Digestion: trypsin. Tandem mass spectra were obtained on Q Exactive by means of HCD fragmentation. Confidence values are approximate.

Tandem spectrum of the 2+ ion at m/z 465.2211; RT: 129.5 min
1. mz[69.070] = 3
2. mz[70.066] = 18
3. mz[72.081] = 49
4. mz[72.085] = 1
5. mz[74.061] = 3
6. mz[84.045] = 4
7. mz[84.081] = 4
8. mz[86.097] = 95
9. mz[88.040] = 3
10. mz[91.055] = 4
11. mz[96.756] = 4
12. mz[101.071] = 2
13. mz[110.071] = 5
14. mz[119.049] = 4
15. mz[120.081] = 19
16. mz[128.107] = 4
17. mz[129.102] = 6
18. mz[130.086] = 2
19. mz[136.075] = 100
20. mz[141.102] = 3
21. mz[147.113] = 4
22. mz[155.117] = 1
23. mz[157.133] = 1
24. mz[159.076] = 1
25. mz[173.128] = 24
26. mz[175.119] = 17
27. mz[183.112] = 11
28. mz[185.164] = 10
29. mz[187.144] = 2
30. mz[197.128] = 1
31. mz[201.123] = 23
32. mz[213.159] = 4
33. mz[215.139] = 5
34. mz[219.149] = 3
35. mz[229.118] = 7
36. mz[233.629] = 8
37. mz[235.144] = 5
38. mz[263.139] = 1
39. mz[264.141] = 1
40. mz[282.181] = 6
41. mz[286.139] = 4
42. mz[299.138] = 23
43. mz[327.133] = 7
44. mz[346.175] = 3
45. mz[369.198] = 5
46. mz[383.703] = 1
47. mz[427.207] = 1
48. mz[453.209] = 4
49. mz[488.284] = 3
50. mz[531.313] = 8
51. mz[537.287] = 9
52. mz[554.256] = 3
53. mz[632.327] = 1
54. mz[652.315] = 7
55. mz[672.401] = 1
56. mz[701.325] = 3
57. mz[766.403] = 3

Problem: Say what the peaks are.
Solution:
| m/z | ion |
|---|---|
| 175.119 | y1 |
| 453.209 | y3 |
| 554.256 | y4 |
| 701.325 | y5 |
| 229.118 | b2 |
| 201.123 | a2 |
| 74.061 | imm T |
| 86.097 | imm L/I |
| 88.040 | imm D |
| 120.081 | imm F |
| 136.075 | imm Y |

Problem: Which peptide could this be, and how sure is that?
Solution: LDFTYDR
Estimated probability: 90%

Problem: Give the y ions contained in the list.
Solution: y1, y3, y4 and y5.

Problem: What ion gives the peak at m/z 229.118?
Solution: m/z 229.118 corresponds to b2, i.e. the first 2 residues (LD), charge 1+.